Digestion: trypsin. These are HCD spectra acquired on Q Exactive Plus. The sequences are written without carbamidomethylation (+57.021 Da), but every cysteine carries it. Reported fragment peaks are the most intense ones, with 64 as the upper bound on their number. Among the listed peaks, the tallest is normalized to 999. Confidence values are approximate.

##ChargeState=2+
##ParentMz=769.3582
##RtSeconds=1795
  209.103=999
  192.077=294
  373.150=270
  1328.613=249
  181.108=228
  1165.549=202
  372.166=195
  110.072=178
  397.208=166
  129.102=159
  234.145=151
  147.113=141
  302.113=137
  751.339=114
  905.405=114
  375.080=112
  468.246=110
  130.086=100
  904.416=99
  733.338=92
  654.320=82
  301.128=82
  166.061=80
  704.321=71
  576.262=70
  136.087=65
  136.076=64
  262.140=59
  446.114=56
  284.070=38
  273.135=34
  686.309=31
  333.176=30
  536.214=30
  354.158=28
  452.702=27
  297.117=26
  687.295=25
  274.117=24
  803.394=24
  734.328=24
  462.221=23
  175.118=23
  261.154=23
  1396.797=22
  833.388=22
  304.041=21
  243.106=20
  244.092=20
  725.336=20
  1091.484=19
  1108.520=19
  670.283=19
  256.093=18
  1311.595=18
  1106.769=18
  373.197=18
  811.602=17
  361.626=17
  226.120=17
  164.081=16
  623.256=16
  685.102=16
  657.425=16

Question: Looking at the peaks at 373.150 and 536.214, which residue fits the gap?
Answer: The spacing of 163.064 matches tyrosine (Y), whose residue mass is 163.063.

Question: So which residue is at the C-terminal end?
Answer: K (lysine).

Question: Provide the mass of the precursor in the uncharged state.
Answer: 1536.702 Da [(m/z − 1.00728) × 2].

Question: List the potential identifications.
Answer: WEGYSKMKHEDK
Conf.: confident
Also possible: none

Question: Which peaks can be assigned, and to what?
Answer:
- 147.113: y1
- 262.140: y2
- 373.150: b3
- 536.214: b4
- 751.339: b6
- 129.102: y1-H2O
- 130.086: y1-NH3
- 687.295: b11-H2O 2+
- 110.072: Imm-H
- 136.076: Imm-Y

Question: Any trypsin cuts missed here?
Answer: Missed sites: 2, after K6 and K8.